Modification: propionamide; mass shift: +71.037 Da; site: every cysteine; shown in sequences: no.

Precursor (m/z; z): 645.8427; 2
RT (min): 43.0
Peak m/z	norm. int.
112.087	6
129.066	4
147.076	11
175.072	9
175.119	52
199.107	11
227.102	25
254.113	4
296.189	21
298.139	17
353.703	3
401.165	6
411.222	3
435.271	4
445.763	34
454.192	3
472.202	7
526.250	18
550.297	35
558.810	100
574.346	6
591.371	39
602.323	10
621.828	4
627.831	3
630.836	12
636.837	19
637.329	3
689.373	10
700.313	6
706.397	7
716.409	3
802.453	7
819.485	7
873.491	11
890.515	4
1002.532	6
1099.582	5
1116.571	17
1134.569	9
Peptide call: SSPEALDFIRR, probability 99%
PTMs: none; Elemental formula: C56H91N17O18; Monoisotopic mass: 1289.6728 Da; Precursor mass error: -1.5 ppm; Explained intensity: 89%; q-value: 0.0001; Organism: Mus musculus; Precursor neutral mass: 1289.671 Da; Order not fixed by the main ion series: P3-E4, F8-R10
Fragment annotation: 112.09 -> imm R-NH3, 147.08 -> a2, 175.07 -> b2, 175.12 -> y1, 199.11 -> PE-CO internal, 227.10 -> PE internal, 254.11 -> b3-H2O, 298.14 -> PEA internal, 353.70 -> y5++, 401.17 -> b4, 411.22 -> PEAL internal, 445.76 -> y7++, 454.19 -> b5-H2O, 472.20 -> b5, 526.25 -> PEALD internal, 550.30 -> y9-NH3++, 558.81 -> y9++, 574.35 -> y4-NH3, 591.37 -> y4, 602.32 -> y10++, 636.84 -> prec-H2O++, 637.33 -> prec-NH3++, 689.37 -> y5-NH3, 700.31 -> b7, 706.40 -> y5, 802.45 -> y6-NH3, 819.49 -> y6, 873.49 -> y7-NH3, 890.52 -> y7, 1002.53 -> y8-NH3, 1099.58 -> y9-NH3, 1116.57 -> b10

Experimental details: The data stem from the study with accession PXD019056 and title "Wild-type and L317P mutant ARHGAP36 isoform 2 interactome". Sample from Mus musculus. Conditions of this sample: strain: NIH-3T3; material: fibroblast cells; treatment: retroviral transduction of ARHGAP36-LAP; time: 24 hours after transduction; medium: DMEM with 10% calf serum; extract: LAP tandem affinity purification (anti-GFP and S-protein beads), on-bead digest. Protein digestion was performed with trypsin.